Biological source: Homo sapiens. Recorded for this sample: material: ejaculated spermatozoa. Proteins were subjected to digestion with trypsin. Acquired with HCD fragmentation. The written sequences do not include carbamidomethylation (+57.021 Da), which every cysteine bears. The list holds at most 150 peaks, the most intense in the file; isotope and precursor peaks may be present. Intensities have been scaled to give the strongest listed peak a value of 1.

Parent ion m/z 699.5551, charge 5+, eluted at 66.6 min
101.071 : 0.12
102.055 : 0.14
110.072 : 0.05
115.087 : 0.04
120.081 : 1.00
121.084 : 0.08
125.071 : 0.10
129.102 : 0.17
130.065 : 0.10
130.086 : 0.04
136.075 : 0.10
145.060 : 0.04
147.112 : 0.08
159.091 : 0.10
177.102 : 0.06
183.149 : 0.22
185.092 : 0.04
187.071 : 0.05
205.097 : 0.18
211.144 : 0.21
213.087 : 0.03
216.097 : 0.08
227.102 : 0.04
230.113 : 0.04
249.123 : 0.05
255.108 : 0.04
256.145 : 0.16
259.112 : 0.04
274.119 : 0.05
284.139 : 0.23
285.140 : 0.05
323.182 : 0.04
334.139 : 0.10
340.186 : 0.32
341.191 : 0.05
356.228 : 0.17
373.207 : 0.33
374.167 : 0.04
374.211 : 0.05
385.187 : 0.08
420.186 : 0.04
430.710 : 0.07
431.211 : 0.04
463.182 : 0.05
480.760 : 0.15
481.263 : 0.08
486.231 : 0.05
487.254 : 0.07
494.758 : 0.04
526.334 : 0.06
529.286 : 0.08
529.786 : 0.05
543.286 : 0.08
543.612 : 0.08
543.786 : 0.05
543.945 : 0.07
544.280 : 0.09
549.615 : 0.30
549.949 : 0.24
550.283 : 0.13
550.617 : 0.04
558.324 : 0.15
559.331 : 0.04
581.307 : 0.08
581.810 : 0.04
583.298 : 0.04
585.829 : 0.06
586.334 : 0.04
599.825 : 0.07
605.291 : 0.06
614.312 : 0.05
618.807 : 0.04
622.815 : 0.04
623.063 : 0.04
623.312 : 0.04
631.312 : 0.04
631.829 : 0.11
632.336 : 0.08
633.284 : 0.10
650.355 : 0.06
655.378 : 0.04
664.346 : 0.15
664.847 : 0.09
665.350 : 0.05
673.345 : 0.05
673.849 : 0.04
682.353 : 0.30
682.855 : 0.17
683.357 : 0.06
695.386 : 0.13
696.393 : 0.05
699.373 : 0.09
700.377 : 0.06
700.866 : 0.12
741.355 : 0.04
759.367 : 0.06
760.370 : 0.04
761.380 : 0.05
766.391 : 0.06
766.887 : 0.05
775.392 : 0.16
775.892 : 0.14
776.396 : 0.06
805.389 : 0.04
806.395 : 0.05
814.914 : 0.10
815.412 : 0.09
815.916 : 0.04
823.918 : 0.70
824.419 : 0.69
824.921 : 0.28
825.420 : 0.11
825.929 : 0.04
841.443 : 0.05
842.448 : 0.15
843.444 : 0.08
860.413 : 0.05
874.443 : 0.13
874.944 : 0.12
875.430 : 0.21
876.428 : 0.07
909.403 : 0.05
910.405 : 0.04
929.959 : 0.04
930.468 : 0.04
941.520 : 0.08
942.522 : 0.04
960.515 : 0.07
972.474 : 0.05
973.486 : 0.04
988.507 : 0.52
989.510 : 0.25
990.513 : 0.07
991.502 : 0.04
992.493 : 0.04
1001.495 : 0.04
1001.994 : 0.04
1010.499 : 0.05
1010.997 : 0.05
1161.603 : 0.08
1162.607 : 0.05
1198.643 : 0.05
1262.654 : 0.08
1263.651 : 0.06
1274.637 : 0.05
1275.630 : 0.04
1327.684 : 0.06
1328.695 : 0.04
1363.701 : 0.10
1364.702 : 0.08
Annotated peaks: immonium F at 120.081; y14++ at 823.918; y14++ isotope at 824.419; b10 at 988.507; y3 at 373.207; internal-PLE at 340.186; y14+++ at 549.615; y12++ at 682.353; y14++ 2nd isotope at 824.921; b10 isotope at 989.510; y14+++ isotope at 549.949; internal-PW at 284.139; internal-IP-CO at 183.149; b9 at 875.430; internal-IP at 211.144; b2 at 205.097; internal-GLKG at 356.228; y1-H2O at 129.102; y12++ isotope at 682.855; internal-PW-CO at 256.145; y13++ at 775.392; y7 at 842.448; b13++ at 664.346; y5 at 558.324; y13++ isotope at 775.892; immonium E at 102.055; y6 at 695.386; y15++ at 874.443; y14+++ 2nd isotope at 550.283; immonium Q at 101.071; y15++ isotope at 874.944; y14++ 3rd isotope at 825.420; y11++ at 631.829; immonium W at 159.091; y14-H2O++ at 814.914; b6 at 633.284; y12 at 1363.701; b3 at 334.139; immonium Y at 136.075; y9-NH3++ at 544.280; y14-H2O++ isotope at 815.412; b13++ isotope at 664.847; internal-TPW at 385.187; y12 isotope at 1364.702; internal-SQ at 216.097; immonium F isotope at 121.084; y11 at 1262.654; y10++ at 581.307; y10 at 1161.603; y11++ isotope at 632.336; y1 at 147.112; y7 isotope at 843.444; y8 at 941.520; b11++ at 543.286; b10 2nd isotope at 990.513; b12++ at 599.825; internal-PLEF at 487.254; b9 isotope at 876.428; a10 at 960.515; b13 at 1327.684; y12++ 2nd isotope at 683.357; y13++ 2nd isotope at 776.396; y11 isotope at 1263.651; a6 at 605.291; b15++ at 766.391; a2 at 177.102; b7 at 761.380; y18++ isotope at 1010.997; internal-GE at 187.071; y12-H2O++ at 673.345; y18++ at 1010.499; b15++ isotope at 766.887; y3 isotope at 374.211; b13++ 2nd isotope at 665.350; internal-PLE isotope at 341.191; immonium H at 110.072; b4 at 463.182; b12 at 1198.643; y10 isotope at 1162.607; b11++ isotope at 543.786; internal-PW isotope at 285.140; internal-TPWT at 486.231; y6 isotope at 696.393; y11-NH3++ at 623.312; y14+++ 3rd isotope at 550.617; y14-H2O++ 2nd isotope at 815.916; b13 isotope at 1328.695; y10++ isotope at 581.810; internal-QT at 230.113; internal-FGSQ at 420.186; y16-NH3++ at 929.959; y1-NH3 at 130.086; internal-GSQT at 374.167; internal-GS at 145.060; internal-HGK at 323.182; y5 isotope at 559.331; y18-H2O++ at 1001.495; y18-H2O++ isotope at 1001.994; y15+++ at 583.298; internal-PE at 227.102; y16-NH3++ isotope at 930.468; y8 isotope at 942.522; y12-H2O++ isotope at 673.849; b10++ at 494.758
Peptide: FGEEGLKGGIPLEFGSQTPWTTGYVFHGKPEK - 0.99
Mods: none
Molecular formula: C163H237N39O47
Precursor error: +1.1 ppm
From protein: DnaJ homolog subfamily B member 13 (DNAJB13, P59910)
Species: Homo sapiens
Stretches of unproven order: F1-G2, G5-L6, S16-Q17, G23-Y24, G28-K29, P30-E31